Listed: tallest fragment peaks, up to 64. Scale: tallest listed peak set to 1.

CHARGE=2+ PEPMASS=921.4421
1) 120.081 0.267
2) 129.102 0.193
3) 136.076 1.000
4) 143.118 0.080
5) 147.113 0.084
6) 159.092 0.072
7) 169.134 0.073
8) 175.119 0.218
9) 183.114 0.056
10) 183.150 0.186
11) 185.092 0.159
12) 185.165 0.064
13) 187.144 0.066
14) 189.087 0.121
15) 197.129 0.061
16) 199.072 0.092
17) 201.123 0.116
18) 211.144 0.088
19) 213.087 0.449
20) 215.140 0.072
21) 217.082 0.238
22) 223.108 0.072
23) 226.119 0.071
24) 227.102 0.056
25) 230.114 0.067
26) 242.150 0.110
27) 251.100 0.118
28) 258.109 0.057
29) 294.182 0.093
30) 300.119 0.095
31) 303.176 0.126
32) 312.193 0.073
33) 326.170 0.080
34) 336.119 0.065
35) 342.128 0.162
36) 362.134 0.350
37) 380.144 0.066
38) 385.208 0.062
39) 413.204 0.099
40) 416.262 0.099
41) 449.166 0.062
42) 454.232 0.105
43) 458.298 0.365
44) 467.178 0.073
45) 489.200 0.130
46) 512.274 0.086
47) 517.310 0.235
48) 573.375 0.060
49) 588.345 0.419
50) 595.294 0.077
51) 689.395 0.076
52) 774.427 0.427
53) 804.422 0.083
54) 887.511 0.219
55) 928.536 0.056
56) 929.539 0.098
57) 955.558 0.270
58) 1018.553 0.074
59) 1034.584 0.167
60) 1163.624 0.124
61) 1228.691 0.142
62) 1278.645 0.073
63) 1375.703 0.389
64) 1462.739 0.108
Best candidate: DTYSPDEFLWATIQR (99%)
Monoisotopic mass: 1840.8632 Da
Error: +3.5 ppm
Explained intensity: 65%
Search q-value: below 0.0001
Protein: Beta-1,3-galactosyl-O-glycosyl-glycoprotein beta-1,6-N-acetylglucosaminyltransferase (Gcnt1, Q09324)
Protein's organism: Mus musculus
Measured neutral mass: 1840.870 Da
Specificity: one end was not made by the enzyme
Stretches of unproven order: D1-T2
Peak assignments:
1) 120.081 0.267 <immonium F>
2) 129.102 0.193 <unknown>
3) 136.076 1.000 <immonium Y>
4) 143.118 0.080 <unknown>
5) 147.113 0.084 <unknown>
6) 159.092 0.072 <immonium W>
7) 169.134 0.073 <unknown>
8) 175.119 0.218 <y1>
9) 183.114 0.056 <unknown>
10) 183.150 0.186 <unknown>
11) 185.092 0.159 <internal SP>
12) 185.165 0.064 <unknown>
13) 187.144 0.066 <internal TI-CO>
14) 189.087 0.121 <a2>
15) 197.129 0.061 <internal TI-H2O>
16) 199.072 0.092 <b2-H2O>
17) 201.123 0.116 <unknown>
18) 211.144 0.088 <unknown>
19) 213.087 0.449 <internal PD>
20) 215.140 0.072 <internal TI>
21) 217.082 0.238 <b2>
22) 223.108 0.072 <unknown>
23) 226.119 0.071 <unknown>
24) 227.102 0.056 <unknown>
25) 230.114 0.067 <unknown>
26) 242.150 0.110 <internal IQ>
27) 251.100 0.118 <unknown>
28) 258.109 0.057 <unknown>
29) 294.182 0.093 <unknown>
30) 300.119 0.095 <internal SPD>
31) 303.176 0.126 <y2>
32) 312.193 0.073 <unknown>
33) 326.170 0.080 <unknown>
34) 336.119 0.065 <unknown>
35) 342.128 0.162 <internal PDE>
36) 362.134 0.350 <b3-H2O>
37) 380.144 0.066 <b3>
38) 385.208 0.062 <unknown>
39) 413.204 0.099 <unknown>
40) 416.262 0.099 <y3>
41) 449.166 0.062 <b4-H2O>
42) 454.232 0.105 <unknown>
43) 458.298 0.365 <unknown>
44) 467.178 0.073 <b4>
45) 489.200 0.130 <internal PDEF>
46) 512.274 0.086 <unknown>
47) 517.310 0.235 <y4>
48) 573.375 0.060 <unknown>
49) 588.345 0.419 <y5>
50) 595.294 0.077 <unknown>
51) 689.395 0.076 <unknown>
52) 774.427 0.427 <y6>
53) 804.422 0.083 <unknown>
54) 887.511 0.219 <y7>
55) 928.536 0.056 <unknown>
56) 929.539 0.098 <unknown>
57) 955.558 0.270 <unknown>
58) 1018.553 0.074 <unknown>
59) 1034.584 0.167 <y8>
60) 1163.624 0.124 <y9>
61) 1228.691 0.142 <unknown>
62) 1278.645 0.073 <y10>
63) 1375.703 0.389 <y11>
64) 1462.739 0.108 <y12>

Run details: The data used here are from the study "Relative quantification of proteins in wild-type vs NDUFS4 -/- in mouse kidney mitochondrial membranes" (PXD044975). The specimen is from Mus musculus. Recorded for this sample: material: kidney mitochondrial membranes; genotype: wild type; health: healthy; time: age 4-5 weeks. The protease used was trypsin. The fragmentation method was HCD, and the measurements were made on Q Exactive HF.